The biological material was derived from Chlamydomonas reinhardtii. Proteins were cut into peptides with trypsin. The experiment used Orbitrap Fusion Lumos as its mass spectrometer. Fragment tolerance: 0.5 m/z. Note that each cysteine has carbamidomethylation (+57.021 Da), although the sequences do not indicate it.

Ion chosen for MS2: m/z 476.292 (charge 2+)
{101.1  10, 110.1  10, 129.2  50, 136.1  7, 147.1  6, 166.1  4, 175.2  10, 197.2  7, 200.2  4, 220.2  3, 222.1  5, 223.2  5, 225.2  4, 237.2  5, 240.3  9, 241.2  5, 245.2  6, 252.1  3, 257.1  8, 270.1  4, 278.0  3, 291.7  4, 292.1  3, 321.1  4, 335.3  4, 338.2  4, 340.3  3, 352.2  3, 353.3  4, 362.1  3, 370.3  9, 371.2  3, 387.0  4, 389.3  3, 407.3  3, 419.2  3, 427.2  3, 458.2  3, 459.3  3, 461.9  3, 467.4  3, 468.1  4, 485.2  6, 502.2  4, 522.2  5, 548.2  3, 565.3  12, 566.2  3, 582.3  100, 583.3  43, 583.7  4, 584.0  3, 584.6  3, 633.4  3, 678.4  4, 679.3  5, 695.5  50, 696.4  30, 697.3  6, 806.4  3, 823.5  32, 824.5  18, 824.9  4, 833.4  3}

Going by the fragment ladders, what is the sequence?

The precursor ion at m/z 476.292 carries charge 2+, so its neutral mass is 950.569 Da.

From a start of water plus a proton (19.018), the y ions read from the C-terminal end:
y1 175.2: +156.2 = R
y2 338.2: +163.0 = Y
y4 582.3: +244.1 = a gap that could be D + E, or F + P, or L/I + M, or M(+15.99) + P
y5 695.5: +113.2 = L/I
y6 823.5: +128.0 = K/Q
Step from the last y ion to MH+: 128.1 = K/Q

Partial sequence: (K/Q)(K/Q)L<gap 244.1>YR. Leu and Ile weigh the same, so both are written L.

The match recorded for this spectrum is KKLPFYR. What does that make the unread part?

The gap of 244.1 is PF, calculated 244.121.
Calculated mass 950.570 Da; observed 950.569 Da.

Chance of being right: 0.99
Assignments:
101.1	a1
136.1	immonium Y
175.2	y1
240.3	b2-NH3
338.2	y2
352.2	b3-H2O
353.3	b3-NH3
370.3	b3
565.3	y4-NH3
566.2	y4-NH3 iso1
582.3	y4
583.3	y4 iso1
678.4	y5-NH3
695.5	y5
823.5	y6
824.5	y6 iso1